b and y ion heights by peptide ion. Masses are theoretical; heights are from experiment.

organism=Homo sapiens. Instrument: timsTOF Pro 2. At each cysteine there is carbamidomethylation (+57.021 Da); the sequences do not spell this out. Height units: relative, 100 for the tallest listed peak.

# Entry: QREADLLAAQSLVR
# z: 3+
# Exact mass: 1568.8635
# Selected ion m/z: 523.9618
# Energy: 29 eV
#m/z  Relative intensity  Annotation
274.187  19  y2
285.167  40  b2
357.182  9  b6^2+
387.271  100  y3
449.243  28  b8^2+
474.303  43  y4
592.307  64  b11^2+
600.274  38  b5
602.362  22  y5
673.399  9  y6
713.358  51  b6
744.436  35  y7
826.442  52  b7
857.520  10  y8
968.516  8  b9

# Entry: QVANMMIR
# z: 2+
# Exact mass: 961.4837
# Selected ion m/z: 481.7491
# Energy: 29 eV
#m/z  Relative intensity  Annotation
288.203  25  y2
419.243  59  y3
550.284  84  y4
664.327  42  y5
675.295  52  b6
735.364  100  y6
788.379  11  b7
834.432  22  y7

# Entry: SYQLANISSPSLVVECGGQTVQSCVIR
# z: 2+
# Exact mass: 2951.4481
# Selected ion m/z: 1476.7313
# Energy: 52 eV
#m/z  Relative intensity  Annotation
547.302  21  y4
563.282  74  b5
677.325  60  b6
762.393  100  y6
790.409  51  b7
861.461  55  y7
964.473  49  b9
1360.711  21  b13

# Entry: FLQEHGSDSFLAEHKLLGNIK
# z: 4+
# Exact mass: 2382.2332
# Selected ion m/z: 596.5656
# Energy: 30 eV
#m/z  Relative intensity  Annotation
261.160  20  b2
374.240  14  y3
431.261  7  y4
461.795  7  y8^2+
518.261  16  b4
544.345  15  y5
561.835  40  y10^2+
618.377  24  y11^2+
655.320  19  b5
657.429  100  y6
785.524  27  y7
792.941  15  y14^2+
864.968  24  y16^2+
922.583  19  y8
933.497  16  y17^2+
998.018  14  y18^2+
1051.626  6  y9
1122.663  15  y10
1148.501  8  b10

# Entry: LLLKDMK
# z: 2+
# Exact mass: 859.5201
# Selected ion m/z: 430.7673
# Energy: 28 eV
#m/z  Relative intensity  Annotation
227.175  20  b2
278.153  76  y2
393.180  28  y3
468.354  9  b4
521.275  27  y4
583.381  10  b5
634.359  100  y5
714.422  14  b6
747.443  17  y6

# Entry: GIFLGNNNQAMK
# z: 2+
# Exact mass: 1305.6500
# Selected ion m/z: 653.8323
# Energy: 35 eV
#m/z  Relative intensity  Annotation
278.153  45  y2
318.181  60  b3
349.190  100  y3
477.249  99  y4
602.330  30  b6
705.335  71  y6
876.399  90  y8
989.483  66  y9
1136.552  64  y10

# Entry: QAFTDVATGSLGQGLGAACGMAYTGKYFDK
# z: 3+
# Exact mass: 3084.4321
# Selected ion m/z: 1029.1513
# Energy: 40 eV
#m/z  Relative intensity  Annotation
200.103  68  b2
347.171  38  b3
563.246  15  b5
662.314  18  b6
733.352  16  b7
834.399  15  b8
858.436  16  y7
969.448  37  y18^2+
997.959  72  y19^2+
1021.499  56  y8
1054.501  68  y20^2+
1092.536  32  y9
1098.017  100  y21^2+
1126.527  43  y22^2+
1177.051  15  y23^2+
1212.570  18  y24^2+
1319.617  29  y26^2+
1370.141  76  y27^2+
1443.676  15  y28^2+

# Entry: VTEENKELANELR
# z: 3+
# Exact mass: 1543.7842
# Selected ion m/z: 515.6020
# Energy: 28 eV
#m/z  Relative intensity  Annotation
486.777  31  y8^2+
531.289  36  y4
543.799  34  y9^2+
573.251  82  b5
602.326  48  y5
608.320  55  y10^2+
672.841  100  y11^2+
715.410  88  y6
723.365  26  y12^2+
830.389  71  b7
844.452  13  y7
972.547  45  y8
1086.590  45  y9

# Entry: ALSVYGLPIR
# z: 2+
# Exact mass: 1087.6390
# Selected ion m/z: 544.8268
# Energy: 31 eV
#m/z  Relative intensity  Annotation
272.160  29  b3
288.203  19  y2
385.256  15  y3
498.340  29  y4
555.361  100  y5
718.425  63  y6
817.493  34  y7
904.525  29  y8
1017.609  25  y9

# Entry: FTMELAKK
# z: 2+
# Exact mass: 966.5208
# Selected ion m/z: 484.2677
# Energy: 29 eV
#m/z  Relative intensity  Annotation
275.208  64  y2
346.245  61  y3
459.329  61  y4
588.372  100  y5
719.412  76  y6
820.460  97  y7

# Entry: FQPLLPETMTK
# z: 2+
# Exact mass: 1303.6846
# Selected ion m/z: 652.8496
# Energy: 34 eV
#m/z  Relative intensity  Annotation
276.134  41  b2
480.249  34  y4
706.344  81  y6
819.428  57  y7
932.512  16  y8
1029.565  100  y9
1057.539  50  b9

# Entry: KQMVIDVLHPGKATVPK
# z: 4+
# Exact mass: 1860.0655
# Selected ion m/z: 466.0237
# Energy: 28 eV
#m/z  Relative intensity  Annotation
244.166  94  y2
388.201  100  b3
444.282  27  y4
467.777  96  y9^2+
487.270  78  b4
515.319  58  y5
631.367  28  y12^2+
700.435  13  y7
715.381  59  b6
797.488  25  y8
934.547  31  y9

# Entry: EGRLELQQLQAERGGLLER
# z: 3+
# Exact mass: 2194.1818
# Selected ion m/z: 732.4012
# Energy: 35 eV
#m/z  Relative intensity  Annotation
304.162  56  y2
417.246  90  y3
456.257  66  b4
477.754  57  b8^2+
534.296  20  b9^2+
598.325  11  b10^2+
644.373  21  y6
685.381  54  y12^2+
805.952  45  y14^2+
833.437  12  b15^2+
927.016  100  y16^2+
946.521  10  b17^2+
1011.042  44  b18^2+
1395.723  24  b12

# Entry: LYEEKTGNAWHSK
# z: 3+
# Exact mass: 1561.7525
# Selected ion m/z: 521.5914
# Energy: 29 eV
#m/z  Relative intensity  Annotation
371.204  34  y3
450.720  59  y8^2+
468.227  35  b8^2+
514.767  29  y9^2+
535.240  69  b4
557.283  35  y4
579.289  50  y10^2+
628.320  19  y5
643.810  90  y11^2+
725.341  93  y12^2+
764.383  72  b6
799.385  84  y7
900.432  100  y8
1028.527  43  y9
1157.570  35  y10
1286.612  31  y11